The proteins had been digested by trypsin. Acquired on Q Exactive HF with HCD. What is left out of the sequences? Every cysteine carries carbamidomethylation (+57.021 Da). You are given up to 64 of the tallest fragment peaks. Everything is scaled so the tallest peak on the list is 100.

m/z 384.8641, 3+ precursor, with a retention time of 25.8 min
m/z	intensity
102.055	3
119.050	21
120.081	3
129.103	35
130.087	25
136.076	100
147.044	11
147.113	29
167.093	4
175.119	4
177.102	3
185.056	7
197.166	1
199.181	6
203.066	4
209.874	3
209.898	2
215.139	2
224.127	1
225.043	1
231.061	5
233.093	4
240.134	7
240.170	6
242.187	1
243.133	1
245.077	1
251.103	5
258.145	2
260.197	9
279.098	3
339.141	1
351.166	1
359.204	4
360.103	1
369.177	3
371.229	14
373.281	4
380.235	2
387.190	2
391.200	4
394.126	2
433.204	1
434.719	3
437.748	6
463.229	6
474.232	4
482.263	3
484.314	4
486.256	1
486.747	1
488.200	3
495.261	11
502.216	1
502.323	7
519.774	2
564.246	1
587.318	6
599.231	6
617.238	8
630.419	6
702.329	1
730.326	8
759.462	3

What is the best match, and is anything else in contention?
YDDEKEIIK [very high]

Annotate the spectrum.
147.113 is y1; 260.197 is y2; 373.281 is y3; 502.323 is y4; 630.419 is y5; 759.462 is y6; 380.235 is y6^2+; 437.748 is y7^2+; 495.261 is y8^2+; 279.098 is b2; 394.126 is b3; 129.103 is y1-18; 130.087 is y1-17; 242.187 is y2-18; 484.314 is y4-18; 371.229 is y6-18^2+; 486.256 is y8-18^2+; 486.747 is y8-17^2+; 251.103 is a2; 203.066 is internal DD-28; 215.139 is internal EI-28; 231.061 is internal DD; 240.134 is internal EK-18; 243.133 is internal EI; 245.077 is internal DE; 258.145 is internal EK; 360.103 is internal DDE; 369.177 is internal EKE-18; 387.190 is internal EKE; 488.200 is internal DDEK; 502.216 is internal DEKE; 102.055 is immonium E; 136.076 is immonium Y

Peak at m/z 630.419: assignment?
The annotation at m/z 630.419 is y5, which stands for the last 5 residues (KEIIK), charge 1+.

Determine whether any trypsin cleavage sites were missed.
1 missed: after K5.